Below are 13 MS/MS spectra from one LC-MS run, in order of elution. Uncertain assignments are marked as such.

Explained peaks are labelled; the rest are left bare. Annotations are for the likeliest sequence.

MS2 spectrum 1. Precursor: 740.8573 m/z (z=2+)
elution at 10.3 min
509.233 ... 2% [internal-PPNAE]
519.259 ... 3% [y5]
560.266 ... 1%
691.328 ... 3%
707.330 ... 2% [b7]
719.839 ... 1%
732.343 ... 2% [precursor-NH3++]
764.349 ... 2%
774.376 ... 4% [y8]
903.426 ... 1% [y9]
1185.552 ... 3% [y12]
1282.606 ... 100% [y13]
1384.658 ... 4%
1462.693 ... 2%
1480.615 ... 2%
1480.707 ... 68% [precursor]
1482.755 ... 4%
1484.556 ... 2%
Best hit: PTPPNAEPSAPGSMK (prob. 90%)
Calculated monoisotopic mass: 1479.7028 Da | Mass error: -1.8 ppm | Bond coverage: 5 of 14 | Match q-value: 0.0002 | Species: Akkermansia muciniphila | Residues the ladder does not order: P1-T2, P4-A6, P8-A10, P11-K15

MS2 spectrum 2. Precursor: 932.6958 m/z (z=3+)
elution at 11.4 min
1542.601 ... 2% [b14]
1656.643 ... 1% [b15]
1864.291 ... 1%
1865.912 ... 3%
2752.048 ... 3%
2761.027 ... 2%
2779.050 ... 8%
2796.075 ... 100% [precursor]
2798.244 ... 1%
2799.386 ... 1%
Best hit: MQDNQTELETTAAANDTSC[Carbamidomethyl]SC[Carbamidomethyl]PSAR and a calcium ion in place of two protons (+37.947 Da), position not fixed by the fragments (prob. 35%); else something unlisted (prob. 65%)

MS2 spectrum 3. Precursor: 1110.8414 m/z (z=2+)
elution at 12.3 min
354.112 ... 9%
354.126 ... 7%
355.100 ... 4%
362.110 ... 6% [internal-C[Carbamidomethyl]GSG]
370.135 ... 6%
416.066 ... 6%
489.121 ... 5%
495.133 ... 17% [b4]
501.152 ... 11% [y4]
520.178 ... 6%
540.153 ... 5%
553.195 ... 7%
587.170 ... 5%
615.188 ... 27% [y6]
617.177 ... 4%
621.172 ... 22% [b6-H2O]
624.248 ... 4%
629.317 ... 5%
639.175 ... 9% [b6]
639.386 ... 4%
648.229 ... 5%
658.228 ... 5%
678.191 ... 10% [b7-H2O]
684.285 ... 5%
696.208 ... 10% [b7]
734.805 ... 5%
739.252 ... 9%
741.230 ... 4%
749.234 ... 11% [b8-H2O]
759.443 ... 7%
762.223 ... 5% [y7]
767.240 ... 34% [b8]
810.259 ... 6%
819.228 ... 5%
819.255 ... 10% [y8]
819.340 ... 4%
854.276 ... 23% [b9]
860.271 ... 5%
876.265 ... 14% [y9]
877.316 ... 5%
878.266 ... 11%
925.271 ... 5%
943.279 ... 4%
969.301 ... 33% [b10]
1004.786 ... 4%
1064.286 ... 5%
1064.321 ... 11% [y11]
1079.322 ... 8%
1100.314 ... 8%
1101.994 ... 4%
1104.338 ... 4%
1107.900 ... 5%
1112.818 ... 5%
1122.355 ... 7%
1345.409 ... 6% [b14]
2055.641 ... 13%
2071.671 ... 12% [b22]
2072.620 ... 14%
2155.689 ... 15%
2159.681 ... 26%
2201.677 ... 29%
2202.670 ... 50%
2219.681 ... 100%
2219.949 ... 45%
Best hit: SC[Carbamidomethyl]SC[Carbamidomethyl]GSGASDMGGMGGM[Oxidation]GGM[Dioxidation]GMM (prob. 40%); else SC[Carbamidomethyl]SC[Carbamidomethyl]GSGASDMGGMGGM[Oxidation]GGMGM[Dioxidation]M (prob. 25%); else SC[Carbamidomethyl]SC[Carbamidomethyl]GSGASDMGGMGGM[Oxidation]GGMGMM[Dioxidation] (prob. 20%); else something unlisted (prob. 15%)
The site of the modification is ambiguous.
Species: Akkermansia muciniphila

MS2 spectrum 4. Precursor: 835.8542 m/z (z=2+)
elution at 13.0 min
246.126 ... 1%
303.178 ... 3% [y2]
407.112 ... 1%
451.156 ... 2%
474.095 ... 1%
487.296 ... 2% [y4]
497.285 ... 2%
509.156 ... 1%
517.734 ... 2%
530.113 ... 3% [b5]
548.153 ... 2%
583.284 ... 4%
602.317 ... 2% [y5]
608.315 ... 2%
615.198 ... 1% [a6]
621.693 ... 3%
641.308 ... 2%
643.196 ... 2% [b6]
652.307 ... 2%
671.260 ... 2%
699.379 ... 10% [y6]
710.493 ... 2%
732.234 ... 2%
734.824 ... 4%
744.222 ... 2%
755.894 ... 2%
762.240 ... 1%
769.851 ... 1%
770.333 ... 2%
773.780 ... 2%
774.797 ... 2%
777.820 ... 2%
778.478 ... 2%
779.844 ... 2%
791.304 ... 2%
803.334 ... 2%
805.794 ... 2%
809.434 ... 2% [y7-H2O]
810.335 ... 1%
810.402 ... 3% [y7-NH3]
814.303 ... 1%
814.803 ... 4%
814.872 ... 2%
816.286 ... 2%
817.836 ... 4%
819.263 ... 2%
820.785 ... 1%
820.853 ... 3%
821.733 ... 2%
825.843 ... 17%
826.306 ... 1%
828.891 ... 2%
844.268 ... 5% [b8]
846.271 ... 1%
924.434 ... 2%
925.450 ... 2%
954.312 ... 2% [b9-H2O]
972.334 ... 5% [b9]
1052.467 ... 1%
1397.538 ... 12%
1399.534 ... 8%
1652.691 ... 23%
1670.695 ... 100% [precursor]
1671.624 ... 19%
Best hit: DSGMDLSNQPDAIQR, carrying an aluminium ion in place of three protons (+23.958 Da) at an undetermined site (prob. 40%); else something unlisted (prob. 60%)

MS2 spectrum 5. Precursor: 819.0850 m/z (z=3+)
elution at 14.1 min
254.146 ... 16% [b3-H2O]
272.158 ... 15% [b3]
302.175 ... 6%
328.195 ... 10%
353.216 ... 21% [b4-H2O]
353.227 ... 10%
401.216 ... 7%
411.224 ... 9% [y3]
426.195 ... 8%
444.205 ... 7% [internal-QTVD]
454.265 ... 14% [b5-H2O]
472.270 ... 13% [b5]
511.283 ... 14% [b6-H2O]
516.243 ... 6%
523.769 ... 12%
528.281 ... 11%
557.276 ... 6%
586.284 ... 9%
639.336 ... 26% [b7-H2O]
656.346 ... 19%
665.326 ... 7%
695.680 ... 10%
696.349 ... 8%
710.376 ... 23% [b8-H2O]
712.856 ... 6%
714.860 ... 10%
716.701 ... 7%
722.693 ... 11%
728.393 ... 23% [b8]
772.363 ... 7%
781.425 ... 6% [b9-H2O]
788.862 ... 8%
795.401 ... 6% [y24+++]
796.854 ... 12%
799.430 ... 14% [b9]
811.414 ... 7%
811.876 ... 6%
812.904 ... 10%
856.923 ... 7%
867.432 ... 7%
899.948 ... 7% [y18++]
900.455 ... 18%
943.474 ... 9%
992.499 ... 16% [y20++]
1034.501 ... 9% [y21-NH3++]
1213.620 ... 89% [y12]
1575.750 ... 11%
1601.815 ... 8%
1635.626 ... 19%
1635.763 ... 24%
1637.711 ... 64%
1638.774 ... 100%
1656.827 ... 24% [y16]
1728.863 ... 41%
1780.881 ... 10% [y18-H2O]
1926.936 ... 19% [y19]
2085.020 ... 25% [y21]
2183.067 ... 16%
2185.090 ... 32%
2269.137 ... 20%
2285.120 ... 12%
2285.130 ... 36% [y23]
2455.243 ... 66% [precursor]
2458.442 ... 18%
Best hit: AVTVTGQAAQTVDPATPPT[Dehydrated]GQAYTK (prob. 20%); else AVTVTGQAAQTVDPAT[Dehydrated]PPTGQAYTK (prob. 15%); else something unlisted (prob. 65%)
The site of the modification is ambiguous.

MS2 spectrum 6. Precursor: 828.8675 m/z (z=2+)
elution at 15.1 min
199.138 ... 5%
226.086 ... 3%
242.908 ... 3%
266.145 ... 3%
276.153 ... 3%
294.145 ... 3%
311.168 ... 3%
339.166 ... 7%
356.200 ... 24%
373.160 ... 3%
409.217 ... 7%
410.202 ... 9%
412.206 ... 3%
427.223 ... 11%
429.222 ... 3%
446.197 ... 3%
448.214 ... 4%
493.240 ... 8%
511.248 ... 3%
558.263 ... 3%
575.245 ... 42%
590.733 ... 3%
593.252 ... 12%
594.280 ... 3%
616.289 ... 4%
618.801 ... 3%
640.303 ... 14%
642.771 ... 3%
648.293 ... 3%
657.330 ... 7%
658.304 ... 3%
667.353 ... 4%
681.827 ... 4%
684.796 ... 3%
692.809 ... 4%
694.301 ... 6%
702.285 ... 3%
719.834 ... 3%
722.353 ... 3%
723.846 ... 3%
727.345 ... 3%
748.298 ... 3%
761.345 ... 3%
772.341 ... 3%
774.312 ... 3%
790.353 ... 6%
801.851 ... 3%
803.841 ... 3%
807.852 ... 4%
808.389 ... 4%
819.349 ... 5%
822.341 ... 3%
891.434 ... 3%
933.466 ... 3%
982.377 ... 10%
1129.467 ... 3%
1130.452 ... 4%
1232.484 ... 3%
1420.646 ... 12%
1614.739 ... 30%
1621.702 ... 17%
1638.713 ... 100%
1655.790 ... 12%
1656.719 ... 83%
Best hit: none found

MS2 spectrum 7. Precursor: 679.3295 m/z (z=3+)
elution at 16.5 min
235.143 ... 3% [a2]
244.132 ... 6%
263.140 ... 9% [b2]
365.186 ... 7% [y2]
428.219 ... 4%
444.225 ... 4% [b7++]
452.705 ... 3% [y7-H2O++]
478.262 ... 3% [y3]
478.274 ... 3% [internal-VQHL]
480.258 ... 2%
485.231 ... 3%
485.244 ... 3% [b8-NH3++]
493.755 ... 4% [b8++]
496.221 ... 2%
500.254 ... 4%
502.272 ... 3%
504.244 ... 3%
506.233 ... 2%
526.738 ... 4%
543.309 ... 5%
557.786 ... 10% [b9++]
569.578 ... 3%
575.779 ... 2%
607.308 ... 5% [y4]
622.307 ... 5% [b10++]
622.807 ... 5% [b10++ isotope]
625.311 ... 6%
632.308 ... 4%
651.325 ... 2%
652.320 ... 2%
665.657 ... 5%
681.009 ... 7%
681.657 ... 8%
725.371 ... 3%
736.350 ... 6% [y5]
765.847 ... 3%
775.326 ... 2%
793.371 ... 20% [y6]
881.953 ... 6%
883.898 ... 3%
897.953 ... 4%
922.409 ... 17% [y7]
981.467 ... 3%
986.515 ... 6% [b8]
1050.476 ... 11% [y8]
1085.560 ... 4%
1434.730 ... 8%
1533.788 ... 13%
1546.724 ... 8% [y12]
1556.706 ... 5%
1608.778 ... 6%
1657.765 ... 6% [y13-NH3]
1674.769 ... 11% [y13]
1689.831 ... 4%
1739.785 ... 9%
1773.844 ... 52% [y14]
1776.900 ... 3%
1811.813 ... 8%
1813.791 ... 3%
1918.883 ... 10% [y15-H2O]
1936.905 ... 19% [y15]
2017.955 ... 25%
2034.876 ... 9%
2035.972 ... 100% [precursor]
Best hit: VYVQHLM[Oxidation]VQEGEELW[Dioxidation]K (prob. 85%); else something unlisted (prob. 15%)
Calculated monoisotopic mass: 2034.9721 Da | Mass error: -2.7 ppm | Bond coverage: 12 of 15 | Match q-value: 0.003 | Species: Akkermansia muciniphila | Residues the ladder does not order: H5-M7, W15-K16

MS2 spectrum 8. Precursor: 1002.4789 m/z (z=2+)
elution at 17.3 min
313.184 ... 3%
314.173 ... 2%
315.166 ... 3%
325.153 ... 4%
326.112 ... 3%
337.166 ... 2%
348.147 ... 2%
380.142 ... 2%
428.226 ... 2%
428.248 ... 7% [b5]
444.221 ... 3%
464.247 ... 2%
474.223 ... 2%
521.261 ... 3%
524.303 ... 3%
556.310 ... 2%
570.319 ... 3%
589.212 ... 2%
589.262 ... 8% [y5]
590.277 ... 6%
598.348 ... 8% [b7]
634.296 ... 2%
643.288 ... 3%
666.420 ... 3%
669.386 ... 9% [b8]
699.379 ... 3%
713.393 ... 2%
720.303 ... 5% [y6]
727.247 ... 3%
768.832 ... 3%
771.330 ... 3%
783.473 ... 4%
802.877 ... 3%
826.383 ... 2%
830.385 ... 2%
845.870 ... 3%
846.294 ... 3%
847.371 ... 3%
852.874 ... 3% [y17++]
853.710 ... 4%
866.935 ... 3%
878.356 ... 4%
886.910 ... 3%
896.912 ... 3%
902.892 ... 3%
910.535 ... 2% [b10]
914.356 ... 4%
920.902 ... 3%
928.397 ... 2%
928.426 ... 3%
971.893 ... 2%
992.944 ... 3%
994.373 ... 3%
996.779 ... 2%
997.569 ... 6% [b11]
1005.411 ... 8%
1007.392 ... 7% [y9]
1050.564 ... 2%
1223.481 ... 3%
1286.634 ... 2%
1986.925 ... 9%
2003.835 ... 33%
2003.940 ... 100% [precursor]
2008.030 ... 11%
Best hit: LVSGAAVALQSGN[Deamidated]DMGPEMR (prob. 70%); else something unlisted (prob. 30%)

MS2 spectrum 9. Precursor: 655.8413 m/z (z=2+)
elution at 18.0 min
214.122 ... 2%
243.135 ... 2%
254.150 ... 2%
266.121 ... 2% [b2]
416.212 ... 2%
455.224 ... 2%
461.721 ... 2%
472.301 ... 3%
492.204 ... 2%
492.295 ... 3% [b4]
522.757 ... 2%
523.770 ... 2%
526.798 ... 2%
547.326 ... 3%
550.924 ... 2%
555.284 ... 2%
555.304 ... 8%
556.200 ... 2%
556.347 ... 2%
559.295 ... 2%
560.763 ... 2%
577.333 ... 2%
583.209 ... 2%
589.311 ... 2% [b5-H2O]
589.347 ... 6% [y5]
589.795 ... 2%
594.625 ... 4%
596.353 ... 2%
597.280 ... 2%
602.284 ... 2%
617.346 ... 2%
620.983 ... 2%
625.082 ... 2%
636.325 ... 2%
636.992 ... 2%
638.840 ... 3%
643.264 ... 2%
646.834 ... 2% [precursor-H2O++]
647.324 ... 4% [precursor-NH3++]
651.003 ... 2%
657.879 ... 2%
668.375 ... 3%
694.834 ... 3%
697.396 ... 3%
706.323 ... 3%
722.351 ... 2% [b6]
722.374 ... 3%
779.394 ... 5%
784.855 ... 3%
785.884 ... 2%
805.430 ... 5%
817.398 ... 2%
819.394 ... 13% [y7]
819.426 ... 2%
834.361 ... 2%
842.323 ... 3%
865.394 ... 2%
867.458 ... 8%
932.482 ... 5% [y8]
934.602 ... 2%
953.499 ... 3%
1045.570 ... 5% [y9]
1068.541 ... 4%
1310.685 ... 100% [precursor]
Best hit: HQLIN[Deamidated]DFPLGR (prob. 35%); else something unlisted (prob. 65%)

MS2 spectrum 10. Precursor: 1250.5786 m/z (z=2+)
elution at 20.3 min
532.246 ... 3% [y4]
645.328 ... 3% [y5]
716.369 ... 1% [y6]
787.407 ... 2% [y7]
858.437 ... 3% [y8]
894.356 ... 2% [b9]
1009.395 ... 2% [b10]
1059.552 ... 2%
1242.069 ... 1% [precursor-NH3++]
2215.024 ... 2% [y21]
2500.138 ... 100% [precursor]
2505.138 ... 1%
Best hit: GIDGPM[Oxidation]SGYN[Deamidated]GNVYTVAAALENNR (prob. 65%); else GIDGPM[Oxidation]SGYNGNVYTVAAALENNR isolated at M+1 (prob. 25%); else something unlisted (prob. 10%)
Deamidation and a 13C precursor both add about 1 Da.
Species: Akkermansia muciniphila

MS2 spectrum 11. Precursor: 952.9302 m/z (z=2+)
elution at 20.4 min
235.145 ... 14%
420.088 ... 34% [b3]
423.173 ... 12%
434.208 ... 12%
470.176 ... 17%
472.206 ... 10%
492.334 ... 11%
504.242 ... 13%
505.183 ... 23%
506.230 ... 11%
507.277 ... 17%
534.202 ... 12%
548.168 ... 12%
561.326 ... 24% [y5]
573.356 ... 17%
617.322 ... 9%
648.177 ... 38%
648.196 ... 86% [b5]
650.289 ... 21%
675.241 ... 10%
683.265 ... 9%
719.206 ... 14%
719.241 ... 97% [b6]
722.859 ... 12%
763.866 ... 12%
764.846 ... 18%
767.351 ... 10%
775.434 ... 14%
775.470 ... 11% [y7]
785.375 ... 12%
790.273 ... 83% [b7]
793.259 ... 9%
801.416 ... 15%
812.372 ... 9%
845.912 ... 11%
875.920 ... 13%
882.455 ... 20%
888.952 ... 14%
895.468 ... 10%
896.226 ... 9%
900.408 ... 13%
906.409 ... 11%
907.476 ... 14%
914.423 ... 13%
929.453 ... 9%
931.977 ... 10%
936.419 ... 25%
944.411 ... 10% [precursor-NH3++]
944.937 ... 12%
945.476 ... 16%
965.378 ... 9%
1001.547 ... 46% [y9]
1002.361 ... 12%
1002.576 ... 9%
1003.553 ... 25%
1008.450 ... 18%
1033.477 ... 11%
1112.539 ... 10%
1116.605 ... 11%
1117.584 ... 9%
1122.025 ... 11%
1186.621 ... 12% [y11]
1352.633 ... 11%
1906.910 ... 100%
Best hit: C[Pyro-carbamidomethyl]EM[Oxidation]LDAANPETIDLVSK (prob. 40%); else something unlisted (prob. 60%)

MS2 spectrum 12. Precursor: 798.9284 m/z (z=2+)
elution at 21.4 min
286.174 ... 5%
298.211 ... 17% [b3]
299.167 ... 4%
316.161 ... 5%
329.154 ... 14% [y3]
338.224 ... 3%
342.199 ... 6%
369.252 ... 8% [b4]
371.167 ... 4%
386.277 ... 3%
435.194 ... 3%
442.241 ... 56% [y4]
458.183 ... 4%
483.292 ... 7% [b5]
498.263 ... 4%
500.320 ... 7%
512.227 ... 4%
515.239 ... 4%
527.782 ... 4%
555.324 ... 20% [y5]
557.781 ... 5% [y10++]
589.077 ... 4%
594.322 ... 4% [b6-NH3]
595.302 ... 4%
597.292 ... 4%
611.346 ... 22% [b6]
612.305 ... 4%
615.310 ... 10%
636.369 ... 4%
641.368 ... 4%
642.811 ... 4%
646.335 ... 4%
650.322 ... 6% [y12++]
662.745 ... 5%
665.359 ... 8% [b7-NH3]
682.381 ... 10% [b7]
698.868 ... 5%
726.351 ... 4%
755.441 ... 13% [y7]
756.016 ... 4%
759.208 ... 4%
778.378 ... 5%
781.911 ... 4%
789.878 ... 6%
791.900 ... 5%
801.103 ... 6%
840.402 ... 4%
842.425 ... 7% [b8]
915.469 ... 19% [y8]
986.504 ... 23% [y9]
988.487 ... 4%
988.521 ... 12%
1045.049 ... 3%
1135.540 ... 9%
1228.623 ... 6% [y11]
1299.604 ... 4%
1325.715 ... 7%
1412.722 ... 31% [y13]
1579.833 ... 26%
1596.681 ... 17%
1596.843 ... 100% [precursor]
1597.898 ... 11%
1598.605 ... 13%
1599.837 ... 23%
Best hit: ALLANQAC[Carbamidomethyl]SLILN[Ammonia-loss]GR (prob. 70%); else something unlisted (prob. 30%)

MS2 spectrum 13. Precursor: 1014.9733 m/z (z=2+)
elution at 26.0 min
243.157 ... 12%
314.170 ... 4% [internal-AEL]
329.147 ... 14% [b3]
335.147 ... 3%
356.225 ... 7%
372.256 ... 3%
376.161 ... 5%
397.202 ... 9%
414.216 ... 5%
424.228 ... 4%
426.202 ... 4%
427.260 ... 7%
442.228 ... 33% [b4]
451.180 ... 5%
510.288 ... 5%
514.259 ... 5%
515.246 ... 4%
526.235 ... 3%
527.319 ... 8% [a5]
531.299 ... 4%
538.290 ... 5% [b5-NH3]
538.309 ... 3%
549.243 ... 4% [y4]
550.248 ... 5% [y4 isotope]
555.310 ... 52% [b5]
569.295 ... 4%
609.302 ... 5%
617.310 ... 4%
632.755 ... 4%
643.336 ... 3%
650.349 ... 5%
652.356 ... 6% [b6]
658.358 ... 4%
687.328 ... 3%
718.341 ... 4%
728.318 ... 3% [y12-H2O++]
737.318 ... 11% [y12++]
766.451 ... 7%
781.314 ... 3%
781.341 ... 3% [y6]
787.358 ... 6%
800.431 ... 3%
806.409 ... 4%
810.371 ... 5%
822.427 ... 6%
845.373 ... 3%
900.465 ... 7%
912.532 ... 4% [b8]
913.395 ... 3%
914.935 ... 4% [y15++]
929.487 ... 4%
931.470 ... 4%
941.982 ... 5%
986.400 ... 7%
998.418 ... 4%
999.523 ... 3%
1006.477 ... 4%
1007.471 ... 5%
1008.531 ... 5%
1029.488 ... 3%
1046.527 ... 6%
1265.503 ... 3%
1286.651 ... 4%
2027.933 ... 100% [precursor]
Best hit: QAELLPIFM[Oxidation]GMMTDMQR isolated at M+1 (prob. 70%); else QAELLPIFMGM[Oxidation]MTDMQR isolated at M+1 (prob. 20%)
The site of the modification is ambiguous.
Species: Akkermansia muciniphila

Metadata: The biological material was derived from Akkermansia muciniphila ATCC BAA-835. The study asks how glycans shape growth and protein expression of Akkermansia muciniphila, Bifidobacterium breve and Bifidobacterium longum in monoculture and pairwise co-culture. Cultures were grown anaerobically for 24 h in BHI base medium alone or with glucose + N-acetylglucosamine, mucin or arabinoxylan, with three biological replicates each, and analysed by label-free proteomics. Experimental condition: strain: ATCC BAA-835; treatment: monoculture; medium: BHI base medium; material: cell pellet; time: 24 h. Digestion protease: trypsin. The measurements were made on timsTOF Pro.